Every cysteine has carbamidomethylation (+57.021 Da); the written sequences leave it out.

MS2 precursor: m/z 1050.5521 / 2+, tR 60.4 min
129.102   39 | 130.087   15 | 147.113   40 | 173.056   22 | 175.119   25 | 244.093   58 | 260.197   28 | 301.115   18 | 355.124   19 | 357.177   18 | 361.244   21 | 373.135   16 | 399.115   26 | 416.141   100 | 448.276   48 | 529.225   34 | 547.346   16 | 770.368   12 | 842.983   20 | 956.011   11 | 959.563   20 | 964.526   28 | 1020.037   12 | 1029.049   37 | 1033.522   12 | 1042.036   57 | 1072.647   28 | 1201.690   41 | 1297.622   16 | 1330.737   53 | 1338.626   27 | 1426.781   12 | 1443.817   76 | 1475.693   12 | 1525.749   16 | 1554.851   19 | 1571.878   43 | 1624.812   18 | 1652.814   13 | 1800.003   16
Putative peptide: [+43.0058]-EQDLQLEELRQQVSTLK (0.99)
Elemental formula: C88H150N26O33
Calculated monoisotopic mass: 2099.0859 Da
Share of listed intensity explained: 80%
Backbone bonds with an ion: 14 of 16
Source protein: General vesicular transport factor p115 (USO1, O60763)
Protein's organism: Homo sapiens
Precursor neutral mass: 2099.090 Da
Fragment annotation: b3 = 416.141; y12 = 1443.817; QD internal = 244.093; precursor-NH3++ = 1042.036; y11 = 1330.737; y4 = 448.276; y13 = 1571.878; y10 = 1201.690; y1 = 147.113; y1-H2O = 129.102; b4 = 529.225; y9 = 1072.647; y16++ = 964.526; y2 = 260.197; b3-NH3 = 399.115; b1 = 173.056; y3 = 361.244; y14++ = 842.983; y8 = 959.563; y13-NH3 = 1554.851; b2 = 301.115; QDL internal = 357.177; y5 = 547.346; y1-NH3 = 130.087; b13 = 1652.814; y12-NH3 = 1426.781; b6 = 770.368; y16-NH3++ = 956.011

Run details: The sample derives from Homo sapiens. Sample details: clinical group: histologically normal; time: adult; material: natural killer cells; extract: basic reversed-phase peptide fractionation; method: basic reversed-phase fractionation, LTQ Orbitrap Elite; fraction: 10. The proteins had been digested by trypsin. Frag. method: HCD.